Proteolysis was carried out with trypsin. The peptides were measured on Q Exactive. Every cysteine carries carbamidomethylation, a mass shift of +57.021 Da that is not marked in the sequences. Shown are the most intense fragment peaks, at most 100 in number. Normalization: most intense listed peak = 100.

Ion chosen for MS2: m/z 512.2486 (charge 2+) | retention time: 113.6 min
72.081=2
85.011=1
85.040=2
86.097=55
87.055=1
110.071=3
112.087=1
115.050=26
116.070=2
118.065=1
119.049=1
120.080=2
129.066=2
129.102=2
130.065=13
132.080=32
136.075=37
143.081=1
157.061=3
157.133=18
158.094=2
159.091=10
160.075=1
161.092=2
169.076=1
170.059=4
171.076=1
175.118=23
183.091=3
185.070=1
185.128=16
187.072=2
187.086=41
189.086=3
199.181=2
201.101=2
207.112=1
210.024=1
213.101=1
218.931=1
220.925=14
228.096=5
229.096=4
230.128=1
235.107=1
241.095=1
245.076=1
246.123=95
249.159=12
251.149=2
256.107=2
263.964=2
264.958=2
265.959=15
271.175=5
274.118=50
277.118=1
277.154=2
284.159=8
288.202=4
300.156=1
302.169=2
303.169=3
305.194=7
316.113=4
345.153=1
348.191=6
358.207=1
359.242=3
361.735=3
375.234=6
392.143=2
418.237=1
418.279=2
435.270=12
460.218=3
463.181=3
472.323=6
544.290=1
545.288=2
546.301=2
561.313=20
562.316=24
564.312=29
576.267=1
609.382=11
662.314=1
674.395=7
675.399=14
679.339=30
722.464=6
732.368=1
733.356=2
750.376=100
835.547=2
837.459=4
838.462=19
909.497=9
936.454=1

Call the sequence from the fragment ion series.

With m/z 512.2486 and charge 2+, the precursor has a neutral mass of 1022.483 Da.

The y ladder begins at 19.018 (water plus a proton) and is read from the C-terminus:
y1 175.118: +156.100 = R
y2 288.202: +113.084 = L/I
y3 435.270: +147.068 = F
y4 564.312: +129.042 = E
y5 679.339: +115.027 = D
y6 750.376: +71.037 = A
y7 936.454: +186.078 = W
Last y ion to whole peptide (MH+): 87.04 = S

The b-ion series, read from the N-terminus, with a start of 1.007 (one proton):
b2 274.118: +273.111 = a gap, perhaps C(+57.02) + L/I, or S + W
b3 345.153: +71.035 = A

For the matched peptide, SWADEFLR, the calculated mass is 1022.482 Da. These steps cannot tell L from I.

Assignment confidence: 0.99
Peak annotations: 175.118 [y1], 288.202 [y2], 435.270 [y3], 564.312 [y4], 679.339 [y5], 750.376 [y6], 936.454 [y7], 274.118 [b2], 345.153 [b3], 158.094 [y1-NH3], 271.175 [y2-NH3], 546.301 [y4-H2O], 662.314 [y5-NH3], 732.368 [y6-H2O], 733.356 [y6-NH3], 460.218 [y7-NH3++], 256.107 [b2-H2O], 246.123 [a2], 187.072 [int AD], 245.076 [int DE], 277.118 [int EF], 316.113 [int ADE], 392.143 [int DEF], 463.181 [int ADEF], 86.097 [L/I immonium], 112.087 [R-NH3 immonium], 120.080 [F immonium], 159.091 [W immonium]
Probably mixed in: STLLHLLAR (2+), giving 189.086 [b2], 302.169 [b3], 359.242 [y3], 472.323 [y4], 609.382 [y5], 722.464 [y6], 835.547 [y7]